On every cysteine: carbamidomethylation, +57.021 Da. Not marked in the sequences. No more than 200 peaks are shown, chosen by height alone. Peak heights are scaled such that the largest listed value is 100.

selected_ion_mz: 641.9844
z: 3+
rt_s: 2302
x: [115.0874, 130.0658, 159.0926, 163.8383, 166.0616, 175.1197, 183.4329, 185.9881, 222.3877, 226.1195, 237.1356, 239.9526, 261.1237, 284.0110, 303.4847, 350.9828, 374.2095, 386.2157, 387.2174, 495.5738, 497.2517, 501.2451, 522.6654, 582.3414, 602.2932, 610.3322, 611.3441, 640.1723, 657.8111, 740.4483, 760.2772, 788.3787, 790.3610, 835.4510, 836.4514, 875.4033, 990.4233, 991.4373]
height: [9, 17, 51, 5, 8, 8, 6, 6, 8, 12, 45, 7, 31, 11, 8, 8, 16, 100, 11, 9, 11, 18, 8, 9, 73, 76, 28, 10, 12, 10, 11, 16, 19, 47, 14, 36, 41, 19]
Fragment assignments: [(175.12, "y1 +R"), (386.22, "y3 +PN"), (501.25, "y4 +D"), (602.29, "y5 +T"), (788.38, "y6 +W"), (875.40, "y7 +S"), (990.42, "y8 +D"), (657.81, "y11^2+ +PQV"), (237.14, "b2 +VH"), (497.25, "b4 +PY"), (610.33, "b5 +I"), (835.45, "b7 +PQ"), (582.34, "a5"), (226.12, "internal PQ"), (261.12, "internal PY"), (374.21, "internal PYI"), (159.09, "imm W"), (387.22, "y3 13C"), (836.45, "b7 13C")]
Match: VHPYIPQVDSWTDPNR
Confidence: firm, 99%
Molecular formula: C87H126N24O26
Intensity explained: 75%
From protein: Homeobox protein Hox-D10 (HOXD10, P28358)
Order not fixed by the main ion series: V1-H2, P3-Y4, P6-Q7, P14-N15

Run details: The biological material was derived from Homo sapiens. Fragmentation method: HCD.